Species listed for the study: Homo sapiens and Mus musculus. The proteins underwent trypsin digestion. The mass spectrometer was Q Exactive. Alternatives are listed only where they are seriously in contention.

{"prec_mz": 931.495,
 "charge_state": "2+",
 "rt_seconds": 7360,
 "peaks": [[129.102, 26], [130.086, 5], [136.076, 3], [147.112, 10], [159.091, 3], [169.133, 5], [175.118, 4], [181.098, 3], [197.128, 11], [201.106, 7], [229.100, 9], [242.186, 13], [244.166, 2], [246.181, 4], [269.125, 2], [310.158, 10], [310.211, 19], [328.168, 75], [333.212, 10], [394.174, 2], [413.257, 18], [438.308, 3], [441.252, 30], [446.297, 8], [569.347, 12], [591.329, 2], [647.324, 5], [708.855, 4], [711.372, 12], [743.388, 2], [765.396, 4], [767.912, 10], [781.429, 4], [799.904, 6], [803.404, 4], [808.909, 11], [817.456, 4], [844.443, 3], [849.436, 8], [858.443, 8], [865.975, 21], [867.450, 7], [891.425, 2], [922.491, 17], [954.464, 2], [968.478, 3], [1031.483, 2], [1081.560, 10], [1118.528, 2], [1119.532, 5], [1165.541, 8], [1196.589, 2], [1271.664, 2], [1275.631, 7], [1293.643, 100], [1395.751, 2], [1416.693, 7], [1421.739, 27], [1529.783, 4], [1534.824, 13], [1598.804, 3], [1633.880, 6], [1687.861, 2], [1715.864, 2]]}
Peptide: MPVIKPDIANWELSVK with a sodium ion in place of a proton (+21.982 Da) (unlocalised)
Confidence: 90%
Protein match: Propionyl-CoA carboxylase alpha chain, mitochondrial (PCCA, P05165); Species: Homo sapiens; Observed mass: 1860.975 Da
Interpreted peaks:
mz,ion
129.102,y1-H2O
130.086,y1-NH3
147.112,y1
159.091,Imm-W
169.133,internal PV-CO
197.128,internal PV
201.106,a2
229.100,b2
242.186,internal IK
246.181,y2
310.158,b3-H2O
310.211,internal PVI
328.168,b3
333.212,y3
413.257,a4
438.308,internal PVIK
441.252,b4
446.297,y4
569.347,b5
647.324,y11++
708.855,b12++
711.372,y12++
765.396,b13++
767.912,y13++
781.429,b7
799.904,b14-H2O++
808.909,b14++
817.456,y14++
849.436,b15-H2O++
858.443,b15++
865.975,y15++
922.491,precursor-H2O++
968.478,y8
1081.560,y9
1196.589,y10
1275.631,y11-H2O
1293.643,y11
1416.693,b12
1421.739,y12
1529.783,b13
1534.824,y13
1598.804,b14-H2O
1633.880,y14
1715.864,b15